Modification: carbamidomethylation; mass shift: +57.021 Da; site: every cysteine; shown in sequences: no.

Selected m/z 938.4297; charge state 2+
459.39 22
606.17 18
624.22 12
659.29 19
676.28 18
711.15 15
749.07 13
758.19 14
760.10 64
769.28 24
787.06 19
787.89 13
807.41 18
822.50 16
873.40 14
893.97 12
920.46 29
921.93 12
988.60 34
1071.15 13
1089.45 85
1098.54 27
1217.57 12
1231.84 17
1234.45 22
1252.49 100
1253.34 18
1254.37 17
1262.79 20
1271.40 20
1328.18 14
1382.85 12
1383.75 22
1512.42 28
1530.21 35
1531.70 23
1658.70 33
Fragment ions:
| m/z | ion |
|---|---|
| 459.39 | y4 |
| 659.29 | y6 +EA |
| 760.10 | y7 +T |
| 873.40 | y8 +I |
| 988.60 | y9 +D |
| 1089.45 | y10 +T |
| 1252.49 | y11 +Y |
| 1383.75 | y12 +M |
| 758.19 | y13++ +M |
| 822.50 | y14++ +E |
| 624.22 | b5 |
| 787.06 | b6 +Y |
| 1217.57 | b10 |
| 1658.70 | b14 |
| 1234.45 | y11-H2O |
| 606.17 | b5-H2O |
| 769.28 | b6-H2O |
| 1512.42 | b13-H2O |
| 1253.34 | y11 isotope |
Candidate: TMEMMYTDITEALQAK (near certain, 99%)
Mods: none
Formula: C79H130N18O28S3
Calculated mass: 1874.8464 Da
Precursor error: -0.8 ppm
Explained intensity: 64%
Bonds covered: 11 of 15
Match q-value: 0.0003
Order not fixed by the main ion series: T1-M2, E11-A12, L13-Q14, A15-K16

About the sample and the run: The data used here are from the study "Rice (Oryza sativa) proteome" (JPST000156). Taxon: Oryza sativa. Conditions of this sample: material: undifferentiated cultured cells; extract: tryptic digest. The protease used was trypsin. Acquisition was done on LTQ Orbitrap. Fragment m/z values are accurate only to about 0.5.